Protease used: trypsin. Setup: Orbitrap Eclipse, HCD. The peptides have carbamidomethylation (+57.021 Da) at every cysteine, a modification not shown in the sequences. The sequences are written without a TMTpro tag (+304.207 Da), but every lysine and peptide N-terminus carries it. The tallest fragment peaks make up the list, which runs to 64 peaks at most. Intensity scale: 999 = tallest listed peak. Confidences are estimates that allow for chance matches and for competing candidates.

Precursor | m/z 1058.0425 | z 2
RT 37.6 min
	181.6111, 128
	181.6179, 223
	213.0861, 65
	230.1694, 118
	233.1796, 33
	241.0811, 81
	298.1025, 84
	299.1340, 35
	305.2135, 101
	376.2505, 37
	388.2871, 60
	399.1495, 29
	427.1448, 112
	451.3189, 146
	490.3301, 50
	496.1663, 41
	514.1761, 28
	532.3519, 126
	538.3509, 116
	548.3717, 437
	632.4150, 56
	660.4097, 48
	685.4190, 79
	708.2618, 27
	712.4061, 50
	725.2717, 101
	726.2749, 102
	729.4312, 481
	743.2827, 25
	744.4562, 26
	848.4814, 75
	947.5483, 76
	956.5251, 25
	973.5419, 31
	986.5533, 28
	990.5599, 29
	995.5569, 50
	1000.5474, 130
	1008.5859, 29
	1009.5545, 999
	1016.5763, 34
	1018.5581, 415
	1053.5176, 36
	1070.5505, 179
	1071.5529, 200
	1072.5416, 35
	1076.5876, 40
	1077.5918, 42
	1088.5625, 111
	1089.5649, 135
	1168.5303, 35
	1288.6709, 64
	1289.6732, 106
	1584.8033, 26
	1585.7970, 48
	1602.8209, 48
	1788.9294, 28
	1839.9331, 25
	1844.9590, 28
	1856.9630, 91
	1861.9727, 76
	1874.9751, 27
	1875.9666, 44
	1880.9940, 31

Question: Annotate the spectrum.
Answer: y1 (451.3189) | y2 (538.3509) | y3 (685.4190) | y4 (848.4814) | y5 (947.5483) | y8 (1288.6709) | b1 (376.2505) | b2 (532.3519) | b3 (660.4097) | b7 (1168.5303) | b4-H3PO4 (729.4312) | b7-H3PO4 (1070.5505) | a3 (632.4150) | intact tag (305.2135) | b7-H3PO4 isotope (1071.5529)

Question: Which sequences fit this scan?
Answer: ARQS(+79.97)PEDVYFSK (very strong)

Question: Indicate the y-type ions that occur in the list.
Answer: y1, y2, y3, y4, y5 and y8.